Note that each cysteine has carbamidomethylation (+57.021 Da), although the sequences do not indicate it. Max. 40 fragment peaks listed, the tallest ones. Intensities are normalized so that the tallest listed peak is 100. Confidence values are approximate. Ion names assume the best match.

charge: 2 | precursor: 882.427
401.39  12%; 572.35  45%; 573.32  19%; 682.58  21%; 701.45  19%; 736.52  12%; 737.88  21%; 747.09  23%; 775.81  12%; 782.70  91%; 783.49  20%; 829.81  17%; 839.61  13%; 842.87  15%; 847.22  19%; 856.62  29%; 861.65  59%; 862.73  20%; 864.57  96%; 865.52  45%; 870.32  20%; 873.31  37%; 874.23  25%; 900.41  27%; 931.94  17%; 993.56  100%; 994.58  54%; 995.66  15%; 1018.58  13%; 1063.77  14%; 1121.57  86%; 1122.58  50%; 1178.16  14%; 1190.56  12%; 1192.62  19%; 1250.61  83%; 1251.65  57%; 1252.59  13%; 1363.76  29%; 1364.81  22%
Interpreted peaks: 572.35 y4+, 701.45 y5+, 864.57 y6+, 993.56 y7+, 1121.57 y8+, 1250.61 y9+, 1363.76 y10+, 682.58 y10++, 747.09 y11++, 782.70 y12++, 401.39 b4+, 900.41 b8+, 1192.62 b10+, 737.88 y11-H2O++, 873.31 precursor-H2O++, 573.32 y4+ iso1, 865.52 y6+ iso1, 994.58 y7+ iso1, 1122.58 y8+ iso1, 1251.65 y9+ iso1, 1364.81 y10+ iso1
Proposed peptides:
1. SLAEIEKEYEYSFR	firm, 99%
Mods: none; Molecular formula: C80H118N18O27; Explained intensity: 73%; Protein: Multivesicular body subunit 12B (Mvb12b, Q6KAU4); Location: 282-295; Protein's organism: Mus musculus; Observed mass: 1762.839 Da

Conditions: In terms of species, the sample is from Mus musculus. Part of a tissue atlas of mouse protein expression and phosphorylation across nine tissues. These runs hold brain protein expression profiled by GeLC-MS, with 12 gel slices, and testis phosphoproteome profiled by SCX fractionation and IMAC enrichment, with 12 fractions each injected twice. Sample conditions: run type: fraction series; material: brain; extract: whole proteome, in-gel tryptic digest; fraction: 9. The digest was prepared with trypsin. Instrument: LTQ Orbitrap; fragmentation: CID. Fragment tolerance: 0.5 m/z.